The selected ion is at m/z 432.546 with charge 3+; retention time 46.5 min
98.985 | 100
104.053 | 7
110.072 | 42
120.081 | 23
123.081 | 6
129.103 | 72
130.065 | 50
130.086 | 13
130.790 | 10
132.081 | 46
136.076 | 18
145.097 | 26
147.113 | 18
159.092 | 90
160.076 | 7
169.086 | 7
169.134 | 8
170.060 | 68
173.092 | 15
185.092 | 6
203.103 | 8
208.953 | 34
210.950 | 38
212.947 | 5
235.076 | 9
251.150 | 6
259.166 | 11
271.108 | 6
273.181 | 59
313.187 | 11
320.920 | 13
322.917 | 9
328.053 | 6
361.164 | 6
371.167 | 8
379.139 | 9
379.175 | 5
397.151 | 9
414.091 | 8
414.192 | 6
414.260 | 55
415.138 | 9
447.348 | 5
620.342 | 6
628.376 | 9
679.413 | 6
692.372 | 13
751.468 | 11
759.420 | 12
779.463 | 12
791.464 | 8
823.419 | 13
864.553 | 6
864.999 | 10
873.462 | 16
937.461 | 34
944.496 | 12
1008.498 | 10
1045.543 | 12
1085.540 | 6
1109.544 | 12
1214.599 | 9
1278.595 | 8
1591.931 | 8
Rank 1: WTANMERIM[Oxidation]K - 95%
Modified residues: oxidation on M9
Calculated monoisotopic mass: 1294.6162 Da
Matched intensity: 29%
Bonds covered: 6 of 9
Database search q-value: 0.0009
Explained peaks: 104.053 -> immonium M, 129.103 -> y1-H2O, 130.086 -> y1-NH3, 147.113 -> y1, 159.092 -> immonium W, 628.376 -> y5-CH4SO, 692.372 -> y5, 759.420 -> y6-CH4SO, 823.419 -> y6, 873.462 -> y7-CH4SO, 937.461 -> y7, 944.496 -> y8-CH4SO, 1008.498 -> y8, 1045.543 -> y9-CH4SO, 1109.544 -> y9

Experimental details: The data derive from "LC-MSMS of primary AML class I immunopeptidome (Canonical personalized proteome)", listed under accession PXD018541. The sample under study is from Homo sapiens. Sample conditions: material: leukemic blasts; clinical group: acute myeloid leukemia; extract: MHC class I peptides. These peptides were analyzed without prior protease digestion. Spectra from Q Exactive HF.